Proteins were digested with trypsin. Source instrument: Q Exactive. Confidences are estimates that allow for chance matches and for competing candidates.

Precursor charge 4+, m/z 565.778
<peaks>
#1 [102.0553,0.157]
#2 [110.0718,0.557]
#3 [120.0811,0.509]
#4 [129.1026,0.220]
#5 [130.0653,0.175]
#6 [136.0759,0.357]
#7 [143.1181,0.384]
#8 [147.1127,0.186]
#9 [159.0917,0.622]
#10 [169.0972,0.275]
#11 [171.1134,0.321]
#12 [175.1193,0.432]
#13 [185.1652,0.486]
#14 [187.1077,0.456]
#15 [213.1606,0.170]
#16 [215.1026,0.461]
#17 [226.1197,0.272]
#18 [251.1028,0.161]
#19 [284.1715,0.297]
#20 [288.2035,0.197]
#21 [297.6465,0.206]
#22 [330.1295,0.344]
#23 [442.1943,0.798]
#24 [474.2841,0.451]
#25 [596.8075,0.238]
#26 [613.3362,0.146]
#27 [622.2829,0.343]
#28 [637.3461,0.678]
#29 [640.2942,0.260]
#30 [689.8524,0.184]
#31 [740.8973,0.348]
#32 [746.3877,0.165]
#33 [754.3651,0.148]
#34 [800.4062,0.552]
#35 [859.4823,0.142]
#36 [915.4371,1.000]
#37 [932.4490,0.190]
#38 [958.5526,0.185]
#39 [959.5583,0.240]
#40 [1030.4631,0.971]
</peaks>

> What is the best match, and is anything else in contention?
1. PQTDPTLEWFLSHC[Propionamide]HIHK, 99%

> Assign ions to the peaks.
915.4371 y7-NH3 | 442.1943 b4 | 159.0917 Imm-W | 110.0718 Imm-H | 120.0811 Imm-F | 622.2829 b6-H2O | 284.1715 y2 | 226.1197 b2 | 640.2942 b6 | 596.8075 y9^2 | 129.1026 y1-H2O | 932.4490 y7 | 147.1127 y1 | 689.8524 y10^2 | 102.0553 Imm-E | 754.3651 y11^2

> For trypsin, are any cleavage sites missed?
The peptide contains none.